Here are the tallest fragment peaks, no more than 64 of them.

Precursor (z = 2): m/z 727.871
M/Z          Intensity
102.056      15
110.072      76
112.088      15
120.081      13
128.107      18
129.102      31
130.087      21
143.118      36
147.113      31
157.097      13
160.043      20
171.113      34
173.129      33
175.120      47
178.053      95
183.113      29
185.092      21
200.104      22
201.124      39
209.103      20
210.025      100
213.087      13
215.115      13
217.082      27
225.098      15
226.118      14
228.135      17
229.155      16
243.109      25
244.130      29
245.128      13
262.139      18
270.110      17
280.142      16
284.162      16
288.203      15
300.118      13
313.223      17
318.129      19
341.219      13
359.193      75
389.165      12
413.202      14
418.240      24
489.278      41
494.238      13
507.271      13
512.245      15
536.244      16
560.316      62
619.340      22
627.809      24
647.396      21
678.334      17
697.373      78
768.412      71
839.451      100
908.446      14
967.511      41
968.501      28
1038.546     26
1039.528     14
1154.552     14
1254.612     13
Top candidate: VTTDAQAAHAAGVSR
Confidence: 99%
Close rivals: none
Mods: none
Theoretical neutral mass: 1453.7274 Da
Taxon: Mycolicibacterium smegmatis
Peptide ends: one end was not made by the enzyme
Order taken from the database: T3-D4, G12-S14
Peak assignments:
ion	m/z
Imm-H	110.07
Imm-R-NH3	112.09
internal GV-CO	129.10
internal GV	157.10
a2	173.13
y1	175.12
b2-H2O	183.11
internal AQ	200.10
b2	201.12
internal AH	209.10
internal TD	217.08
internal GVS-H2O	226.12
internal AGV	228.14
internal GVS	244.13
y2-NH3	245.13
internal AAH	280.14
b3-H2O	284.16
internal TTD-H2O	300.12
internal TTD	318.13
internal TTDA	389.17
y4	418.24
y5	489.28
y6	560.32
y13++	627.81
y14++	678.33
y7	697.37
y8	768.41
y9	839.45
y10	967.51
y11	1038.55
y13	1254.61

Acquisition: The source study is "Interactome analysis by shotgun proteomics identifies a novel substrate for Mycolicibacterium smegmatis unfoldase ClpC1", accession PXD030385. Organism of origin: Mycolicibacterium smegmatis MC2 155. Sample details: strain: MC2155; treatment: anti-FLAG co-immunoprecipitation. Digested with trypsin. Measured on Q Exactive.